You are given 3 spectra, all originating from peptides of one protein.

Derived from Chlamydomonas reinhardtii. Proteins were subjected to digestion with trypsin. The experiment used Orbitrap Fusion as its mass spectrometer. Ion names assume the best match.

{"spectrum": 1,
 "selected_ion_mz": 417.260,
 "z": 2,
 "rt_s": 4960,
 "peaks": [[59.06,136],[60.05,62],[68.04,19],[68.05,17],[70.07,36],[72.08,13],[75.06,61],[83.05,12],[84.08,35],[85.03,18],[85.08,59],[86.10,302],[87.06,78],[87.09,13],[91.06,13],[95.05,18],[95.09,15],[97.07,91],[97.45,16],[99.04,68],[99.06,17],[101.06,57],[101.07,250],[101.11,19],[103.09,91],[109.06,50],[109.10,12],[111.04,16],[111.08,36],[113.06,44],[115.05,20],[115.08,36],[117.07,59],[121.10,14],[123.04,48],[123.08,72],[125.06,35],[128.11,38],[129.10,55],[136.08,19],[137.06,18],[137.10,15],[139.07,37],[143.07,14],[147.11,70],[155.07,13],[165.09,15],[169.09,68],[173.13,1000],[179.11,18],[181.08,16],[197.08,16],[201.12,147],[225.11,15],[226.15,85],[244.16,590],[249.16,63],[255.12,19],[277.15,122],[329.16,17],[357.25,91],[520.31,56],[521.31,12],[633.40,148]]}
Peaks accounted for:
147.11: y1
244.16: y2
357.25: y3
520.31: y4
633.40: y5
201.12: b2
129.10: y1-H2O
226.15: y2-H2O
60.05: a1
173.13: a2
249.16: int. LY-CO
277.15: int. LY
70.07: imm. P
84.08: imm. K-NH3
86.10: imm. L/I
101.11: imm. K
136.08: imm. Y
Ranking:
#1 SILYLPK: 99%

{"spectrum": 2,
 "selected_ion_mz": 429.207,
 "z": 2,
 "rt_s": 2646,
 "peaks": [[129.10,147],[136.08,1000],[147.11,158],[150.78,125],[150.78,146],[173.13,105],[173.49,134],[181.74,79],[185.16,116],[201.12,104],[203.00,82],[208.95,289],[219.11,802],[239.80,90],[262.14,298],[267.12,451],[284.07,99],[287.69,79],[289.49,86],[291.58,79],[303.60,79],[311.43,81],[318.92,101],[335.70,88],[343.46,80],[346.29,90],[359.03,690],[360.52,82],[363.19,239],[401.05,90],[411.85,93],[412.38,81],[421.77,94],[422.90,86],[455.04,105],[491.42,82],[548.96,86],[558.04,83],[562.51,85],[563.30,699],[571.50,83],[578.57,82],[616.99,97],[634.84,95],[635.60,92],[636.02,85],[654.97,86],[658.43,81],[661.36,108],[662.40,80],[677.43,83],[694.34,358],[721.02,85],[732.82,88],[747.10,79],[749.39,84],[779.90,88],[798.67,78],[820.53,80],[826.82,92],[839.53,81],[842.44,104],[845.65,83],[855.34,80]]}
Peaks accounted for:
147.11: y1
262.14: y2
363.19: y3
563.30: y5
694.34: y6
129.10: y1-H2O
267.12: a2
136.08: imm. Y
Ranking:
#1 YMSLTDK: 99%

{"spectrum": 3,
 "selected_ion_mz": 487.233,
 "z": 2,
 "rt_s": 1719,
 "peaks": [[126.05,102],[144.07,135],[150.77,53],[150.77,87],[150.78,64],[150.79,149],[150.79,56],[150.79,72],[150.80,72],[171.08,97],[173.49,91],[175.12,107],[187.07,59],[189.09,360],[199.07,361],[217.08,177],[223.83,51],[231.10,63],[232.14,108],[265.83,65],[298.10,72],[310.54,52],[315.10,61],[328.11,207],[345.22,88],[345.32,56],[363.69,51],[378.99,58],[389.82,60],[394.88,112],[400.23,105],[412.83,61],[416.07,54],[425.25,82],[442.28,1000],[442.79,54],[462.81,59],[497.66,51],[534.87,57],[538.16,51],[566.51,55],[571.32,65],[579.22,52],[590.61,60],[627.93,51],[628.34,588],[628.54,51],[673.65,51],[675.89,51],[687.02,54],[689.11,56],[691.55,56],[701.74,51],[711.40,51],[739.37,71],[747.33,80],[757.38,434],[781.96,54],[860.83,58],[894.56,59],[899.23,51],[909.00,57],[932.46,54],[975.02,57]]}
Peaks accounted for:
175.12: y1
232.14: y2
345.22: y3
442.28: y4
571.32: y5
628.34: y6
757.38: y7
217.08: b2
425.25: y4-NH3
739.37: y7-H2O
199.07: b2-H2O
328.11: b3-H2O
189.09: a2
187.07: int. EG
231.10: int. TE
Ranking:
#1 DTEGEPLGR: 99%

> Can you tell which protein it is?
Histidine kinase/HSP90-like ATPase domain-containing protein (CHLRE_09g386750v5, A8J1U1).

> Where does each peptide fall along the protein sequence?
YMSLTDK (51-57), DTEGEPLGR (165-173), SILYLPK (312-318).

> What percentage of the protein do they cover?
Residue count: 23 covered of 705 total (3%).